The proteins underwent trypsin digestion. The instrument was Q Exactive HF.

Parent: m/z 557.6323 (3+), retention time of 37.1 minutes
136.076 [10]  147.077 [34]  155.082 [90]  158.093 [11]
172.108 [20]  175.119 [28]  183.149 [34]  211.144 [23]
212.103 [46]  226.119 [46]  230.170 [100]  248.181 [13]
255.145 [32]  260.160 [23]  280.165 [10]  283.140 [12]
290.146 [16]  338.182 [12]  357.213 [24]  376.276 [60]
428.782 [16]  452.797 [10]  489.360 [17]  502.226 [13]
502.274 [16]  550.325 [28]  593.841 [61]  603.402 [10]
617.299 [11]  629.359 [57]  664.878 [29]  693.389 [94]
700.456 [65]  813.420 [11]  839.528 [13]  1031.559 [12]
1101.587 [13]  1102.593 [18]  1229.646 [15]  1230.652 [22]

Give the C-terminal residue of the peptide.
K, that is, lysine.

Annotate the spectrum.
* 230.170 = whole tag
* 693.389 = y12^2
* 700.456 = y4
* 593.841 = y9^2
* 376.276 = y1
* 629.359 = y10^2
* 212.103 = GPG internal
* 226.119 = PGA internal
* 664.878 = y11^2
* 550.325 = y8^2
* 489.360 = y2
* 428.782 = y5^2
* 839.528 = y5-NH3
* 283.140 = GPGA internal
* 603.402 = y3

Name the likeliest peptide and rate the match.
{"MGPGAASGGERPNLK[TMT6plex]": "99%"}